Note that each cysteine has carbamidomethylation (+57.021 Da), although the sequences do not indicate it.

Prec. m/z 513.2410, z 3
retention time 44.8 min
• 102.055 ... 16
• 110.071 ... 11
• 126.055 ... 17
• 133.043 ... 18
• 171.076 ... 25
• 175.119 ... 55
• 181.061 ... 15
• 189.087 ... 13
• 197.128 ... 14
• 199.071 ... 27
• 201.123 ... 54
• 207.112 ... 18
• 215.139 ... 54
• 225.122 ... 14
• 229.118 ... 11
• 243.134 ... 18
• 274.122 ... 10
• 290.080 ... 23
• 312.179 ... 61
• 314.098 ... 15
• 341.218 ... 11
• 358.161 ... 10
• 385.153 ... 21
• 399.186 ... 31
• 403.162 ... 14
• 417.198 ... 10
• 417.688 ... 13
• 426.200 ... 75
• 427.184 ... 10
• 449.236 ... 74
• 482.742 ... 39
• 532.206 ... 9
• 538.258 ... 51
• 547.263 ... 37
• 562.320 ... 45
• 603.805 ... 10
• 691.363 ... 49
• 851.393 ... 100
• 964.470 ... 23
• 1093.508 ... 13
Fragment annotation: 175.119 (y1 +R), 312.179 (y2 +H), 449.236 (y3 +H), 225.122 (y3++), 562.320 (y4 +I), 691.363 (y5 +E), 851.393 (y6 +C), 426.200 (y6++), 964.470 (y7 +I), 482.742 (y7++), 547.263 (y8++ +E), 603.805 (y9++ +I), 417.198 (y6-H2O++), 417.688 (y6-NH3++), 538.258 (y8-H2O++), 199.071 (b2-H2O), 314.098 (b3-H2O), 427.184 (b4-H2O), 102.055 (a1), 189.087 (a2), 201.123 (internal-DI-CO), 215.139 (internal-IE-CO), 229.118 (internal-DI), 243.134 (internal-IE), 274.122 (internal-IC), 290.080 (internal-CE), 358.161 (internal-DIE), 385.153 (internal-EIC-H2O), 403.162 (internal-EIC), 532.206 (internal-EICE), 110.071 (imm. H), 133.043 (imm. C(cam))
Potential peptides:
  ESDIEICEIHHR | 99%
Chemical formula: C63H100N20O23S
Theoretical neutral mass: 1536.6991 Da
Precursor mass error: +1.4 ppm
Intensity explained: 87%
Bond coverage: 9 of 11
Protein: 4-hydroxy-tetrahydrodipicolinate reductase (dapB, A0AAI8MNQ4)
Measured neutral mass: 1536.701 Da
Residues the ladder does not order: E1-D3

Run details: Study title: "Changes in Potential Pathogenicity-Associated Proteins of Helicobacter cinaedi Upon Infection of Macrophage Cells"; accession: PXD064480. The sample material stems from Helicobacter cinaedi CCUG 18818 = ATCC BAA-847. Sample details: strain: ATCC BAA-847. Proteins were cut into peptides with trypsin. The spectra were recorded on Q Exactive HF.